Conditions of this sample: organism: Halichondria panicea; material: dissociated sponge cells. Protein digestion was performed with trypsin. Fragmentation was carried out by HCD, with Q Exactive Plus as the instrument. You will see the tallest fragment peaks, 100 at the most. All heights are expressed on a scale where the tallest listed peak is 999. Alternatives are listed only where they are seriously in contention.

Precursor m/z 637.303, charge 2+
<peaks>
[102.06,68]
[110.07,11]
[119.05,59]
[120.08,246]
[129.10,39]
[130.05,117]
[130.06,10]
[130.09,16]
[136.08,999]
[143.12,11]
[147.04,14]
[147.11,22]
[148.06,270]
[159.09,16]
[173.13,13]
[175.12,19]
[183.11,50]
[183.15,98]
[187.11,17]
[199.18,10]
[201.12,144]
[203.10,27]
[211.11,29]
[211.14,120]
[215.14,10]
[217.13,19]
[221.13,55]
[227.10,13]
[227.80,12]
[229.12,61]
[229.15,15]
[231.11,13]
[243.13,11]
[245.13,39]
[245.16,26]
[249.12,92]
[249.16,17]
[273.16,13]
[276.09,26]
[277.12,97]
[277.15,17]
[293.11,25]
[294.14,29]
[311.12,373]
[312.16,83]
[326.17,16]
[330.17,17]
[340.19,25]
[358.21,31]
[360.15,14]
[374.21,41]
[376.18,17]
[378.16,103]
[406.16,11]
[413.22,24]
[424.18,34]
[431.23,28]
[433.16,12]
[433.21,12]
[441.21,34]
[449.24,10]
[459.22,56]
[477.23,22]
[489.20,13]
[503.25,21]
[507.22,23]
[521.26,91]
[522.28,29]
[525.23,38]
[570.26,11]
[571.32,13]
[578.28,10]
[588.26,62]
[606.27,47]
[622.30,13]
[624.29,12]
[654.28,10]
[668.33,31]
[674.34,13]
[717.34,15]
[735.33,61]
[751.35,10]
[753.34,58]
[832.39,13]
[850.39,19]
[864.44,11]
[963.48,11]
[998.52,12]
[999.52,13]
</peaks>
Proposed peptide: EVTFEFPLYE (prob. 99%)
Chemical formula: C62H84N10O19; Calculated mass: 1272.5914 Da; Intensity explained: 81%; Backbone bonds with an ion: 8 of 9; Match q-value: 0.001; Measured neutral mass: 1272.591 Da; Order taken from the database: E1-V2
Interpreted peaks:
m/z 102.06: a1
m/z 120.08: imm F
m/z 130.05: y1-H2O
m/z 136.08: imm Y
m/z 148.06: y1
m/z 183.15: int. PL-CO
m/z 201.12: a2
m/z 211.11: b2-H2O
m/z 211.14: int. PL
m/z 217.13: int. FP-CO
m/z 221.13: int. TF-CO
m/z 229.12: b2
m/z 231.11: int. TF-H2O
m/z 245.13: int. FP
m/z 249.12: int. TF
m/z 249.16: int. LY-CO
m/z 277.12: int. FE
m/z 277.15: int. LY
m/z 293.11: y2-H2O
m/z 311.12: y2
m/z 312.16: b3-H2O
m/z 330.17: b3
m/z 358.21: int. FPL
m/z 360.15: int. TFE-H2O
m/z 374.21: int. PLY
m/z 378.16: int. TFE
m/z 424.18: int. FEF
m/z 449.24: a4
m/z 459.22: b4-H2O
m/z 477.23: b4
m/z 503.25: y4-H2O
m/z 521.26: y4
m/z 525.23: int. TFEF
m/z 578.28: a5
m/z 588.26: b5-H2O
m/z 606.27: b5
m/z 668.33: y5
m/z 735.33: b6-H2O
m/z 753.34: b6
m/z 832.39: b7-H2O
m/z 850.39: b7
m/z 963.48: b8